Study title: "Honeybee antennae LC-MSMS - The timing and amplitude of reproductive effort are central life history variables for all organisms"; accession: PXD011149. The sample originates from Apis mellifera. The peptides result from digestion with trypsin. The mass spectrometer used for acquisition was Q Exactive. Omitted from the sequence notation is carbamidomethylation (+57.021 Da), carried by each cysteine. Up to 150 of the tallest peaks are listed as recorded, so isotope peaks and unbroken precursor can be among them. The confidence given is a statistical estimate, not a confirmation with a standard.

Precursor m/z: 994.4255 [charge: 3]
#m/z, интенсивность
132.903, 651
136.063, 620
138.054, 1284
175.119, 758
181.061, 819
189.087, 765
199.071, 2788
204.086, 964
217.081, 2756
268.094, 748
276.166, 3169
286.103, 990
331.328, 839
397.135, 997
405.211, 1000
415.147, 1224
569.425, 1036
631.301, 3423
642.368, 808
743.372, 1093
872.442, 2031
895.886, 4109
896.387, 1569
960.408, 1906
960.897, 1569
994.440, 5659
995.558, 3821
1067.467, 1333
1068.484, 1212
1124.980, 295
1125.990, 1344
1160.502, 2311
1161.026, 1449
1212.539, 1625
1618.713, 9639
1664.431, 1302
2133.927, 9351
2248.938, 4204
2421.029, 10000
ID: ESSEQTADTIEGDWCREDQLPEETR (prob. 99%)
PTMs: only the fixed ones | Calculated mass: 2980.2629 Da | Precursor mass error: -2.7 ppm | Bond coverage: 13 of 24 | Protein match: Sister chromatid cohesion protein PDS5 homolog B-B isoform X1 (551462, A0A7M7GL74) | Location: 792-816
Matched peaks: 2421.029 is y20+, 1618.713 is y12+, 2133.927 is y17+, 2248.938 is y18+, 895.886 is y14++, 631.301 is y5+, 276.166 is y2+, 199.071 is b2-H2O+, 217.081 is b2+, 1160.502 is y19++, 872.442 is y7+, 960.408 is y15++, 896.387 is y14++ isotope, 1067.467 is y17++, 415.147 is b4-H2O+, 405.211 is y3+, 286.103 is b3-H2O+, 189.087 is a2+, 175.119 is y1+, 1124.980 is y18++